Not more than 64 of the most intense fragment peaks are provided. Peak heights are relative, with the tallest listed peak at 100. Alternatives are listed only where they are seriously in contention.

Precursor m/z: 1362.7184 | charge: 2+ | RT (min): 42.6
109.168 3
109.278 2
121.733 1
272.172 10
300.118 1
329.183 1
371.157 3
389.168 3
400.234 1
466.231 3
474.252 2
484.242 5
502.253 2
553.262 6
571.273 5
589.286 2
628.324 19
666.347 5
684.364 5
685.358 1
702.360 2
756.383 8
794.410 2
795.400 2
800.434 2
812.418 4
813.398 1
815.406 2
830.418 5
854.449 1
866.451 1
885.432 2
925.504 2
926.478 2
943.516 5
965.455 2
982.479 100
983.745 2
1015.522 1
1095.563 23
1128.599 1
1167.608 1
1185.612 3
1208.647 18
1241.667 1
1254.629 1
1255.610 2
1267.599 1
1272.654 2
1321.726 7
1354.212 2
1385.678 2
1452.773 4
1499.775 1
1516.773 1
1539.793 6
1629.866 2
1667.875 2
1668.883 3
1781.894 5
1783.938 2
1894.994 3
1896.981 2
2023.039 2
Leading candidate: ATESISLQINQSMILLPEQPMQPR (good, 90%)
Mass error: +8.7 ppm | Explained intensity: 86% | Protein match: Zinc-dependent metalloprotease (Celly_1656, F0RAS4) | Residues: 235-258 | Protein's organism: Cellulophaga lytica | Precursor neutral mass: 2723.422 Da
Fragment ions:
109.168 3 none
109.278 2 none
121.733 1 none
272.172 10 y2
300.118 1 none
329.183 1 internal SLQ
371.157 3 b4-18
389.168 3 b4
400.234 1 y3
466.231 3 none
474.252 2 none
484.242 5 b5-18
502.253 2 b5
553.262 6 none
571.273 5 b6-18
589.286 2 b6
628.324 19 y5
666.347 5 none
684.364 5 b7-18
685.358 1 none
702.360 2 b7
756.383 8 y6
794.410 2 none
795.400 2 none
800.434 2 none
812.418 4 b8-18
813.398 1 b8-17
815.406 2 none
830.418 5 b8
854.449 1 none
866.451 1 none
885.432 2 y7
925.504 2 b9-18
926.478 2 b9-17
943.516 5 b9
965.455 2 y8-17
982.479 100 y8
983.745 2 none
1015.522 1 none
1095.563 23 y9
1128.599 1 none
1167.608 1 b11-18
1185.612 3 b11
1208.647 18 y10
1241.667 1 none
1254.629 1 b12-18
1255.610 2 b12-17
1267.599 1 none
1272.654 2 b12
1321.726 7 y11
1354.212 2 p-17^2
1385.678 2 b13-18
1452.773 4 y12
1499.775 1 none
1516.773 1 b14
1539.793 6 y13
1629.866 2 b15
1667.875 2 y14
1668.883 3 y14 isotope
1781.894 5 y15
1783.938 2 none
1894.994 3 y16
1896.981 2 none
2023.039 2 y17

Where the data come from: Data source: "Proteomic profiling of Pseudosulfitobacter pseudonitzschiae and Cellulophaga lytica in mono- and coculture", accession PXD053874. Species in the dataset: Cellulophaga lytica and Pseudosulfitobacter pseudonitzschiae. The study examines how coculture on agar affects the proteomes of the marine bacteria Pseudosulfitobacter pseudonitzschiae SW and Cellulophaga lytica PlyA2, which interact through microbial hitchhiking. Monocultures of each strain and cocultures were grown on rich marine agar, with four biological replicate plates per condition, and analysed by label-free shotgun proteomics. The peptides result from digestion with trypsin. Spectra were recorded on Orbitrap Exploris 480 using HCD fragmentation.